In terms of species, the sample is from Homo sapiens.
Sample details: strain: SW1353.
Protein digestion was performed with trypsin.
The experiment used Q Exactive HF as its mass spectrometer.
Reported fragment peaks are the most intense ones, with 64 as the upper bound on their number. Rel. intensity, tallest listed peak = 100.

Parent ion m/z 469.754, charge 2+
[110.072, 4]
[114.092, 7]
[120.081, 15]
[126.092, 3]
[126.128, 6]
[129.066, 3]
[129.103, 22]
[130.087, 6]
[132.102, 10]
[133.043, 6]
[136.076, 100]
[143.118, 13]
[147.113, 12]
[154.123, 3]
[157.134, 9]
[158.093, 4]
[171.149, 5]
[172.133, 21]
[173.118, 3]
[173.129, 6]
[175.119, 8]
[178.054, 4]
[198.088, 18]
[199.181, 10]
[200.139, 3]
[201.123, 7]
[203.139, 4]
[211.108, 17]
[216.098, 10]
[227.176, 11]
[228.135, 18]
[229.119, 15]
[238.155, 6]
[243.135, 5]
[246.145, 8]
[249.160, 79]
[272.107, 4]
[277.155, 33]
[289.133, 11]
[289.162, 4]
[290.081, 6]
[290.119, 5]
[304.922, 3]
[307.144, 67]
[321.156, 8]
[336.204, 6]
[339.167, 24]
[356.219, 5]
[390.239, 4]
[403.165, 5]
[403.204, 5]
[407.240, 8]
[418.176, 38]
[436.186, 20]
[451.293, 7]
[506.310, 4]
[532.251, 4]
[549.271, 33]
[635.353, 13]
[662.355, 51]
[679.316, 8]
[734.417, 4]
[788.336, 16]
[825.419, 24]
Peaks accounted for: y1-H2O 129.103, y1-NH3 130.087, immonium Y 136.076, y1 147.113, a2 249.160, b2 277.155, internal-WTD 403.165, y5 662.355, b5 679.316, y6 825.419
Putative peptide: LYWTDIK
Match probability: 85%
Chemical formula: C46H67N9O12 | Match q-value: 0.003 | Protein: Low-density lipoprotein receptor-related protein 1B (LRP1B, Q9NZR2) | Location: 1620-1626 | Species: Homo sapiens